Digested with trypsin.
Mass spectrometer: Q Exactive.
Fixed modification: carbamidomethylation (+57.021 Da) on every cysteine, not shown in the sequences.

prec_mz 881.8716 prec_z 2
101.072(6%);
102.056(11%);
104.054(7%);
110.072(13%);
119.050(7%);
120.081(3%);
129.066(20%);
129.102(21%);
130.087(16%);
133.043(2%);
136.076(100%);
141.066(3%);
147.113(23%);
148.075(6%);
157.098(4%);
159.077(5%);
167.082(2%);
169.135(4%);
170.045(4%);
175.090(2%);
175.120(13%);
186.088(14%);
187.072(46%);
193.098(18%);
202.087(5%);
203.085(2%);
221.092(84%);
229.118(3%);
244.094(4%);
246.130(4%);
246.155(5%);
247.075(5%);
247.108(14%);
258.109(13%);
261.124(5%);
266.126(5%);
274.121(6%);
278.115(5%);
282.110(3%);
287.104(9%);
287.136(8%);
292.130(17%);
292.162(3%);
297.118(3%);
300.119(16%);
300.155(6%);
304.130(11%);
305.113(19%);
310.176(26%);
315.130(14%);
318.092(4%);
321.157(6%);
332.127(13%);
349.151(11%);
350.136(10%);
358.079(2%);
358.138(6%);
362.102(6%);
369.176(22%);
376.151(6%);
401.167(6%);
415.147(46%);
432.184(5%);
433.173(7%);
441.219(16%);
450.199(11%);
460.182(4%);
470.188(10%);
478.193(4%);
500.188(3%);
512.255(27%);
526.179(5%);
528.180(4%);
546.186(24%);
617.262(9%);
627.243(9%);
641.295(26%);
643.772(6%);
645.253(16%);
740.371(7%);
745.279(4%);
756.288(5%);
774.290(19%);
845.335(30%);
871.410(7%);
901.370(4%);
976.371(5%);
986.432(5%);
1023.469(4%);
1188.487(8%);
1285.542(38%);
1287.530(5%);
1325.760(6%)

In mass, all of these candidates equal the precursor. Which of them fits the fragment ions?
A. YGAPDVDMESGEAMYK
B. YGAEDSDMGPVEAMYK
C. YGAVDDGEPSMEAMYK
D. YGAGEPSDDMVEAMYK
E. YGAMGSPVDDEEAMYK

Answer: D, YGAGEPSDDMVEAMYK. Number of matched b and y ions: 7 for A, 8 for B, 7 for C, 14 for D and 7 for E.

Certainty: high, 99%
Assigned peaks:
147.113  y1 +K
310.176  y2 +Y
441.219  y3 +M
512.255  y4 +A
641.295  y5 +E
740.371  y6 +V
871.410  y7 +M
986.432  y8 +D
1188.487  y10 +SD
1285.542  y11 +P
221.092  b2 +YG
292.130  b3 +A
349.151  b4 +G
478.193  b5 +E
129.102  y1-H2O
130.087  y1-NH3
203.085  b2-H2O
274.121  b3-H2O
460.182  b5-H2O
193.098  a2
321.157  a4
450.199  a5
101.072  int. GA-CO
129.066  int. GA
159.077  int. GE-CO
186.088  int. GAG
187.072  int. GE
229.118  int. VE
247.075  int. DM
258.109  int. AGE
282.110  int. PSD-H2O
300.119  int. PSD
300.155  int. VEA
315.130  int. GAGE
318.092  int. SDD
332.127  int. EAM
362.102  int. DDM
415.147  int. PSDD
546.186  int. PSDDM
645.253  int. PSDDMV
102.056  imm(E)
104.054  imm(M)
136.076  imm(Y)